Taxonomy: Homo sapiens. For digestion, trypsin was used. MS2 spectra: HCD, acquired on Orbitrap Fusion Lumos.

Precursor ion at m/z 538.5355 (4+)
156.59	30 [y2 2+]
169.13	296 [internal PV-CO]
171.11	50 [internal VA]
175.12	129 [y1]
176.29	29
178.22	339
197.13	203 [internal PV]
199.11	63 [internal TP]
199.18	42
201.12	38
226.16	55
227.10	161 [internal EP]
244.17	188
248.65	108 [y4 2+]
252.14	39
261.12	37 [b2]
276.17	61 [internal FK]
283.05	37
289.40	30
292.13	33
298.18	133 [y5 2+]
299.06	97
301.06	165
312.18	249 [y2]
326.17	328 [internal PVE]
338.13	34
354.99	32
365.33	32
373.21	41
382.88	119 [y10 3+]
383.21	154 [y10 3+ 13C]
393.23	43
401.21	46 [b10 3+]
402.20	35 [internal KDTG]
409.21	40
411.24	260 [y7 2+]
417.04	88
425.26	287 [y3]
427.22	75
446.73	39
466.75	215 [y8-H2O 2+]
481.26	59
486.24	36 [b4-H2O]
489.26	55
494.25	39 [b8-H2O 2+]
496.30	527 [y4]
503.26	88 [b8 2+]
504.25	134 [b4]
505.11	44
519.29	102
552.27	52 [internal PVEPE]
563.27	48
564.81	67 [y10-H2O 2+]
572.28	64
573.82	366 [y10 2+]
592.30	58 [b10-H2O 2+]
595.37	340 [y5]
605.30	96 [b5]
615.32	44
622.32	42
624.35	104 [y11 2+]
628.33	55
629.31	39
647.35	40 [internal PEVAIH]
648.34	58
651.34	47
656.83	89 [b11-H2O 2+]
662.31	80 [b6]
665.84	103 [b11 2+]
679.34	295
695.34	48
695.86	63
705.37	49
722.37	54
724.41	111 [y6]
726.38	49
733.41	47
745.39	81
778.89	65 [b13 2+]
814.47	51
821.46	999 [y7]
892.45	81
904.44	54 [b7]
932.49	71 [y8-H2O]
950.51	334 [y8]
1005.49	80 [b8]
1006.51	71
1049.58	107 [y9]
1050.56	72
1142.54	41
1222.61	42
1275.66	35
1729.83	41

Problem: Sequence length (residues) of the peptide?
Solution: It contains 18 residues.

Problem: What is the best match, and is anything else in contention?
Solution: [+42.0106]-AFKDTGK[+114.0429]TPVEPEVAIHR
Certainty: 99%

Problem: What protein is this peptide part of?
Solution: Small ribosomal subunit protein uS10 (RPS20, P60866), residues 2 to 19.

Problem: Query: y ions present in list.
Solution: y1, y2, y3, y4, y5, y6, y7, y8, y9, y10 and y11.